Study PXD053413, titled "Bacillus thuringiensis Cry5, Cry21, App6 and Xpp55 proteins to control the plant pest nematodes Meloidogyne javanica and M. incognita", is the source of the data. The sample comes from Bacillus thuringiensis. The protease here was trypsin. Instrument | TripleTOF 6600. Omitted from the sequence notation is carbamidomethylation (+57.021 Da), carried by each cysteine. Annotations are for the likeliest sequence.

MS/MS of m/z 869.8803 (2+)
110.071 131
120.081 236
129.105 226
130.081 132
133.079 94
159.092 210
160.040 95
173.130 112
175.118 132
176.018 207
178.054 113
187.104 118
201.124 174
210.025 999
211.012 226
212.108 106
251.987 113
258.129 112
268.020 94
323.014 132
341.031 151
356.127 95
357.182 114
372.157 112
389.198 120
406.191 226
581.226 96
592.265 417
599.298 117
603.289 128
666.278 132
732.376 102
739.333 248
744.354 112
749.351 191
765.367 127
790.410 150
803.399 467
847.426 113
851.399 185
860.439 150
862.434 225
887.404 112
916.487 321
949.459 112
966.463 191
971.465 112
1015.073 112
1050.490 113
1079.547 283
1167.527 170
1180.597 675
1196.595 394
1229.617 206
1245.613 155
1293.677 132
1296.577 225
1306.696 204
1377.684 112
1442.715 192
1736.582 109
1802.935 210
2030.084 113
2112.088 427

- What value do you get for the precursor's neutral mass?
  1737.746 Da [(m/z − 1.00728) × 2].

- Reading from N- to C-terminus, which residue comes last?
  Arginine, written R.

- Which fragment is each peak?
  y1+ = 175.118, y3+ = 406.191, y4+ = 592.265, y5+ = 739.333, y7+ = 966.463, y9+ = 1167.527, y10+ = 1296.577, imm(F) = 120.081, imm(W) = 159.092

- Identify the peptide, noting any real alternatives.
  ANEQENSNLFWACR
Estimated confidence: 99%